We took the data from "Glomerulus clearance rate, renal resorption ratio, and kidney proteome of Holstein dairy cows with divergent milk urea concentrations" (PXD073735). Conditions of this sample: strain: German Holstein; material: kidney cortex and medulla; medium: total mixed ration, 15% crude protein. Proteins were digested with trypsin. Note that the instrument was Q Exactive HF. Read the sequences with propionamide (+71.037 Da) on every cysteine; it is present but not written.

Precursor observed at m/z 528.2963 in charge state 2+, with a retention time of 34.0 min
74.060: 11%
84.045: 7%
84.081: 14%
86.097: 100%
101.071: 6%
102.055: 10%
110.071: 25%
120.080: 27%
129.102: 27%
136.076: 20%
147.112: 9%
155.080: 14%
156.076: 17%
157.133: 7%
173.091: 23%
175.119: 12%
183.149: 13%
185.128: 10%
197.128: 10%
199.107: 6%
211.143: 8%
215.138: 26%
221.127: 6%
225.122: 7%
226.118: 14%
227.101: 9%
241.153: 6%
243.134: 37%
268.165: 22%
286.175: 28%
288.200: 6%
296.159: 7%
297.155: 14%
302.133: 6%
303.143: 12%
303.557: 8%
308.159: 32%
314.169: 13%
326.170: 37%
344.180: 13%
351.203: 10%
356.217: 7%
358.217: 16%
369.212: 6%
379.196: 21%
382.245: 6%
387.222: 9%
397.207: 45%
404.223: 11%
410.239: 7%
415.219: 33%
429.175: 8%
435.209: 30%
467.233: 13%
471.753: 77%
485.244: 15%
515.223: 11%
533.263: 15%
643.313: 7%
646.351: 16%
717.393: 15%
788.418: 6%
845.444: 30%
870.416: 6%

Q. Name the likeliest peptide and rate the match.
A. LPGAALEAASR
Posterior probability: 99%

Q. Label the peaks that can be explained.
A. 84.05 (imm E-H2O) | 86.10 (imm L/I) | 102.06 (imm E) | 175.12 (y1) | 183.15 (a2) | 211.14 (b2) | 226.12 (int. PGA) | 268.17 (b3) | 296.16 (int. ALE-H2O) | 297.16 (int. PGAA) | 314.17 (int. ALE) | 382.25 (a5) | 404.22 (y4) | 410.24 (b5) | 471.75 (y10++) | 533.26 (y5) | 646.35 (y6) | 717.39 (y7) | 788.42 (y8) | 845.44 (y9)

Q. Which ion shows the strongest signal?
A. The annotation at m/z 86.097 is imm L/I, which stands for the immonium ion of leucine or isoleucine.